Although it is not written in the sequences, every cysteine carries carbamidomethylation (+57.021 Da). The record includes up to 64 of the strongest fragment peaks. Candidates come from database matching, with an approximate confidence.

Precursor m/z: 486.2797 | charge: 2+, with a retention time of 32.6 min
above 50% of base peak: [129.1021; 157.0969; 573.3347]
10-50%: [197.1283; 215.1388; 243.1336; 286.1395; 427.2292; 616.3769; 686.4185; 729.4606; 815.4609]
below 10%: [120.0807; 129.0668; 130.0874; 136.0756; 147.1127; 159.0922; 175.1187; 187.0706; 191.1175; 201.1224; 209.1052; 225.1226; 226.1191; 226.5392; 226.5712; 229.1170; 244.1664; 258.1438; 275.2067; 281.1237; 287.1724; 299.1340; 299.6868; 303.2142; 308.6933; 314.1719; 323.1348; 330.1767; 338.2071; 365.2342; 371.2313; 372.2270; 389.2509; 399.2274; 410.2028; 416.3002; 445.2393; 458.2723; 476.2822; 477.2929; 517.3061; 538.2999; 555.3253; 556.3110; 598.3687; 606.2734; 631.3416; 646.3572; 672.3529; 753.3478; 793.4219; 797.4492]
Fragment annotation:
- a2, 129.1021
- y1-NH3, 130.0874
- y1, 147.1127
- b2, 157.0969
- VE-CO internal, 201.1224
- EI-CO internal, 215.1388
- EI-H2O internal, 225.1226
- VE internal, 229.1170
- EI internal, 243.1336
- a3, 258.1438
- y2, 275.2067
- PSN-H2O internal, 281.1237
- b3, 286.1395
- y5++, 287.1724
- PSN internal, 299.1340
- SNK internal, 330.1767
- a4, 371.2313
- y3-NH3, 372.2270
- y3, 389.2509
- b4, 399.2274
- PSNK internal, 427.2292
- y4-H2O, 458.2723
- y4, 476.2822
- y5-H2O, 555.3253
- y5-NH3, 556.3110
- y5, 573.3347
- y6, 686.4185
- y7-H2O, 797.4492
- y7, 815.4609
What it could be:
1. GVEIPSNKK	0.99
Modifications: none | Calculated mass: 970.5447 Da | Mass error: +0.1 ppm | Matched intensity: 77% | Bond coverage: 7 of 8 | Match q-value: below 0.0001 | Protein: Small ribosomal subunit protein uS13 (rpsM, H9UD72) | Taxon: Fervidobacterium pennivorans | Measured neutral mass: 970.545 Da | Peptide ends: one end was not made by the enzyme

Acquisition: Origin (species): Fervidobacterium pennivorans DSM 9078. Conditions of this sample: strain: DSM 9078; genome: CP003260. Peptides were produced with trypsin as the protease. The experiment used Orbitrap Exploris 480 as its mass spectrometer.